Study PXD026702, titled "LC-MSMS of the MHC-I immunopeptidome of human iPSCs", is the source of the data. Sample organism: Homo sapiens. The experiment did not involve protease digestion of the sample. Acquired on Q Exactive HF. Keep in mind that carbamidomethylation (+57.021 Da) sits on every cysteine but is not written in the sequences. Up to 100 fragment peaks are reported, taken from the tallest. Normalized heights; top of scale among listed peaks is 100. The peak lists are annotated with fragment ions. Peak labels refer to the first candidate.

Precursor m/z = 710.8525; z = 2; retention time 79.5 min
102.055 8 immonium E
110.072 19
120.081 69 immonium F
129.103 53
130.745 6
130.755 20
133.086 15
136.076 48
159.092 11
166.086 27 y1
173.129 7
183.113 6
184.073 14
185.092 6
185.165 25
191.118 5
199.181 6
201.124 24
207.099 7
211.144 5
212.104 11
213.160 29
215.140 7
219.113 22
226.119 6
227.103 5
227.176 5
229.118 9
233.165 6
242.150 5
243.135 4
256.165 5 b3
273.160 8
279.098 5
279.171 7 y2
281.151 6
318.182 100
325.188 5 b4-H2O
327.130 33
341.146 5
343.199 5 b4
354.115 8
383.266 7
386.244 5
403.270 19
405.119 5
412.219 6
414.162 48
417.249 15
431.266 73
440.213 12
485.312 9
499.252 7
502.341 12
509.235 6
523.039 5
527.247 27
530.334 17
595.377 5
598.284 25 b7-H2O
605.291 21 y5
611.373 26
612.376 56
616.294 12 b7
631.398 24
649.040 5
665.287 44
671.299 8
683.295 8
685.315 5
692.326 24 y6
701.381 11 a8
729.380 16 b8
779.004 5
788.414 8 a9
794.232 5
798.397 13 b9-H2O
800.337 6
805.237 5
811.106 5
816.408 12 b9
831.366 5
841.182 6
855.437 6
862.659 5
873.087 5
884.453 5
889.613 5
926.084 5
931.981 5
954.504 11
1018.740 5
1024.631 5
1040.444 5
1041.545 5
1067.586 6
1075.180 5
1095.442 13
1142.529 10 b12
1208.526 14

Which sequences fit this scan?
AALSESGISPNDLF 0.99

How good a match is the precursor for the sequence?
The calculated m/z is 710.8514, so the error is +1.6 ppm.

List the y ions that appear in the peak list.
y1, y2, y5 and y6.